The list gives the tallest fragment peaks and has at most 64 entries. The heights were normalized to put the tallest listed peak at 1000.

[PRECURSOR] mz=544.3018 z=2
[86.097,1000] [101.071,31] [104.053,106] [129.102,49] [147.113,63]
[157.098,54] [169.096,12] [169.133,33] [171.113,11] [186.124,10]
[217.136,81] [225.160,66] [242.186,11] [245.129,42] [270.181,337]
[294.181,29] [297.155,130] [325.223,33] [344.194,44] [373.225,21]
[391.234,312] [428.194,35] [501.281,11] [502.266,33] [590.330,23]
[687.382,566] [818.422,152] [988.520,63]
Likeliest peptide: VGIMPAQPFK
Confidence in the match: confident
Alternative assignments: none in contention
Mods: none | Error: -0.5 ppm | Cleavages seen: 8 of 9 | Protein match: Succinyl-CoA ligase (ADP-forming) alpha subunit (sucD, A0A060HH43) | Protein positions: 155-164 | Taxon: Nitrososphaera viennensis | Residues whose order the peaks leave open: A6-Q7
Labelled peaks:
86.097	L/I immonium
687.382	y6+
270.181	b3+
391.234	y3+
818.422	y7+
297.155	int(PAQ)
104.053	M immonium
147.113	y1+
988.520	y9+
157.098	b2+
129.102	a2+
344.194	y6++
245.129	int(PF)
428.194	int(MPAQ)
502.266	y4-NH3+
101.071	Q immonium
294.181	y2+
590.330	y5+
373.225	y3-H2O+
169.096	int(PA)
171.113	int(GI)
501.281	y4-H2O+
242.186	a3+

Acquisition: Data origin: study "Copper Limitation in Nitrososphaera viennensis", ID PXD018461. The sample material stems from Nitrososphaera viennensis EN76. Sample conditions: strain: EN76; material: cells; treatment: copper limitation (TETA chelator); time: 13 days; extract: TRIzol protein extract. The digestion used trypsin. Mass spectrometer used: Q Exactive Plus. The peak lists were processed by MaxQuant, which moves fragments of known charge to their 1+ m/z.